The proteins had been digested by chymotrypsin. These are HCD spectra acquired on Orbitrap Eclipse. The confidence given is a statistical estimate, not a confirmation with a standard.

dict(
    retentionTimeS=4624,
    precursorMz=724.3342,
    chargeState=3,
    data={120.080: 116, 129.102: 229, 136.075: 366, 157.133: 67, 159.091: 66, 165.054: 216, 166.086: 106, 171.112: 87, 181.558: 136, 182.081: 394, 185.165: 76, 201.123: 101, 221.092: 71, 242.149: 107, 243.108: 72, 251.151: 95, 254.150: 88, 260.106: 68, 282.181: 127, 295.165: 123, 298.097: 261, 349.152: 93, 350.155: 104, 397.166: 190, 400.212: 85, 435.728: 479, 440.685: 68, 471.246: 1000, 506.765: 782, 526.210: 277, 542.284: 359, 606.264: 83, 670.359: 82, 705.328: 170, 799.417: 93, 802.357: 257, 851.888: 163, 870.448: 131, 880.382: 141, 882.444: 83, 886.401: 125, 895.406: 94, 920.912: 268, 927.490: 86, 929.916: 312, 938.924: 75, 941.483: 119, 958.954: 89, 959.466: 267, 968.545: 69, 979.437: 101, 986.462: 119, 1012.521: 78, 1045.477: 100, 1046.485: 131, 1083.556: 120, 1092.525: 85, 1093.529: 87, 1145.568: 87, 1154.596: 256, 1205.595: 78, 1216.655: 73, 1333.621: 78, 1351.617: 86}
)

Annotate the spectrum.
{"182.081": "y(1) +Y", "295.165": "y(2) +I", "298.097": "b(2) +C(cam)H", "397.166": "b(3) +V", "526.210": "b(4) +E", "440.685": "b(7)^2 +PEQ", "979.437": "b(8) +V", "1092.525": "b(9) +I", "1351.617": "b(11) +C(cam)V", "802.357": "b(13)^2 +HD", "851.888": "b(14)^2 +V", "895.406": "b(15)^2 +S", "938.924": "b(16)^2 +S", "1333.621": "b(11)-18", "886.401": "b(15)-18^2", "929.916": "b(16)-18^2", "986.462": "b(17)-18^2", "136.075": "immonium Y", "1093.529": "b(9)+i"}

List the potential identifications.
C(cam)HVEPEQVIC(cam)VHDVSSIY
Estimated confidence: almost certain, 99%
Runners-up: nothing close

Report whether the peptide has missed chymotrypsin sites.
No site was missed.

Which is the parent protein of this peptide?
CTP synthase 1 (CTPS1, P17812), residues 234 to 251.

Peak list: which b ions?
b2, b3, b4, b7, b8, b9, b11, b13, b14, b15 and b16.